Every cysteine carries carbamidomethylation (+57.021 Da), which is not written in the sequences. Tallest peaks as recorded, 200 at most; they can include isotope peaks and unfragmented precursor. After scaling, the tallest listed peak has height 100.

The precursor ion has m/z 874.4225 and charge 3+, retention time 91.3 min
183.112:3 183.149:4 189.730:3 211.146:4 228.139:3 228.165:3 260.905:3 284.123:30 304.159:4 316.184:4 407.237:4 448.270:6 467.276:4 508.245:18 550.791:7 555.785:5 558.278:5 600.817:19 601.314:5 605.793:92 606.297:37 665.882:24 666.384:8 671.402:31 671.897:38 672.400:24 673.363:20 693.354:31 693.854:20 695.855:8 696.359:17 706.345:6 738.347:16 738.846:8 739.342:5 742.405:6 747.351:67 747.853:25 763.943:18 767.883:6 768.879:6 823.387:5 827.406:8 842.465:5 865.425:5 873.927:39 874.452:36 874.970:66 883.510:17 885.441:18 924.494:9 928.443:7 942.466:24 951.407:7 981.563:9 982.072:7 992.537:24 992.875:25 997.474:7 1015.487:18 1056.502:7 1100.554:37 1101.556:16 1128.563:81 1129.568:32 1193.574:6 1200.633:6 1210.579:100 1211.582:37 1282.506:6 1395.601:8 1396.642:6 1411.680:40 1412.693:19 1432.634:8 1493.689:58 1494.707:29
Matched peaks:
304.159 y2+ +Q[Deamidated]R
673.363 y5+ +QQL
885.441 y7+ +PD
942.466 y8+ +G
1056.502 y9+ +N
1210.579 y11+ +PG
605.793 y11++
1396.642 y13+ +GE
1493.689 y14+ +P
747.351 y14++
558.278 b5+
928.443 b8+ +PLC
1015.487 b9+ +S
508.245 b9++
1128.563 b10+ +L
1411.680 b13+ +PGE
706.345 b13++
738.347 y14-H2O++
997.474 b9-H2O+
555.785 b10-H2O++
183.149 internal LP-CO
211.146 internal LP
284.123 internal PGE
606.297 y11++ M+1
738.846 y14-H2O++ M+1
739.342 y14-H2O++ M+2
747.853 y14++ M+1
1129.568 b10+ M+1
1211.582 y11+ M+1
1412.693 b13+ M+1
ID: GACRLPLCSLPGEPGNGPDQQLQ[Deamidated]R
Confidence in the match: 65%
Other contenders: GACRLPLCSLPGEPGNGPDQ[Deamidated]QLQR (confidence 10%); GACRLPLCSLPGEPGNGPDQQ[Deamidated]LQR (confidence 10%)
Positional isomers that this scan does not fully resolve.
Measured neutral mass: 2620.246 Da

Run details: In terms of species, the sample is from Homo sapiens. Recorded for this sample: run type: fraction series; material: cell lysate tryptic digest; method: 2D SCX-RP UHPLC-MS/MS, long gradients; fraction: SCX 100 mM salt step. The digest was prepared with trypsin. These are HCD spectra.